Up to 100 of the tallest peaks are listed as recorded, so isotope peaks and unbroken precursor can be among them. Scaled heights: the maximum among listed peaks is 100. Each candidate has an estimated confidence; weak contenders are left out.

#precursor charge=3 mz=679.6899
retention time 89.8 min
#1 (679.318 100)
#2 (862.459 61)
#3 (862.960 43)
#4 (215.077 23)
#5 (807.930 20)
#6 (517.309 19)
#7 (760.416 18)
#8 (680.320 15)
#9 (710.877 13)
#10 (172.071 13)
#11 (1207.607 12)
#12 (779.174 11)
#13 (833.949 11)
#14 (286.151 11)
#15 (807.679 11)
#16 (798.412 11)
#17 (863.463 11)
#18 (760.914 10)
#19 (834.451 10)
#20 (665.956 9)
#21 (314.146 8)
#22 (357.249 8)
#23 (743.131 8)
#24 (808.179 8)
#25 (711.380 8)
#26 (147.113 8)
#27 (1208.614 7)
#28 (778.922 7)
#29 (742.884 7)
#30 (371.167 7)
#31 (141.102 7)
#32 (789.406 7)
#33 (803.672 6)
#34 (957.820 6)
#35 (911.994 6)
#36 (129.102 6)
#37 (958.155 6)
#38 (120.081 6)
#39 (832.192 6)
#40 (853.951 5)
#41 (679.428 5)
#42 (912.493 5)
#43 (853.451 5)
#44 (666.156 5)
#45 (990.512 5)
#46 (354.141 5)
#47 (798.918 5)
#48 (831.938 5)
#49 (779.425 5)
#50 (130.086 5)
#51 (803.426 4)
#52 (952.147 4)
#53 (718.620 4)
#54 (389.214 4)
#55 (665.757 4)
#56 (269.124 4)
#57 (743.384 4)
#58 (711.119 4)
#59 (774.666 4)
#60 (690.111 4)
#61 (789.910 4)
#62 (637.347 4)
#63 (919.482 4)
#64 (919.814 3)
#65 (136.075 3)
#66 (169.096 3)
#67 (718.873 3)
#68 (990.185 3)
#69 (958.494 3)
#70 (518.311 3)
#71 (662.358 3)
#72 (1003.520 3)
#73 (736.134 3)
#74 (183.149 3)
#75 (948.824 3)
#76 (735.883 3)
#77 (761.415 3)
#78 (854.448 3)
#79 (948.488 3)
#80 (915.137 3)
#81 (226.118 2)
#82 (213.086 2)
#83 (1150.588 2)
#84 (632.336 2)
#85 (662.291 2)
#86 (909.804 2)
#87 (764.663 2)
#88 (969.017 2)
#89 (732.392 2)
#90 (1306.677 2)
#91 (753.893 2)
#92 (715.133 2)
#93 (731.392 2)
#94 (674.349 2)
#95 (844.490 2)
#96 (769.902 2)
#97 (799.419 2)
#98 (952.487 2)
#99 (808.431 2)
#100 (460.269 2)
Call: (+43.01)-GNVGFVFTRGDLVDVRDK (prob. 85%)
Modifications: carbamylation on the N-terminus
Calculated monoisotopic mass: 2036.0439 Da
Error: +1.9 ppm
Explained intensity: 43%
Cleavages seen: 11 of 17
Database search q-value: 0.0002
Protein match: 60S acidic ribosomal protein P0 (LOC113492956, A0A7E5VDX7)
Organism: Trichoplusia ni
Order taken from the database: T8-D11, L12-V13, V15-D17
Fragment matches:
mz,ion
862.46,y15 2+
862.96,y15 2+ 13C
215.08,b2
517.31,y4
760.42,y13 2+
710.88,y12 2+
833.95,y14 2+
286.15,a3
863.46,y15 2+ 13C2
760.91,y13 2+ 13C
834.45,y14 2+ 13C
314.15,b3
711.38,y12 2+ 13C
147.11,y1
371.17,b4
911.99,y16 2+
129.10,y1-H2O
120.08,immonium F
853.95,y15-H2O 2+ 13C
912.49,y16 2+ 13C
853.45,y15-H2O 2+
354.14,b4-NH3
130.09,y1-NH3
637.35,y11 2+
518.31,y4 13C
1003.52,b9-H2O
761.42,y13 2+ 13C2
854.45,y15-H2O 2+ 13C2
632.34,y5
969.02,y17 2+
844.49,y7

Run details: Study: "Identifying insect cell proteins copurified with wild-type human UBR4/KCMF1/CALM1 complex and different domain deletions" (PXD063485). The sample was prepared from Trichoplusia ni. Proteins were subjected to digestion with trypsin. MS2 spectra: HCD, acquired on Orbitrap Exploris 480.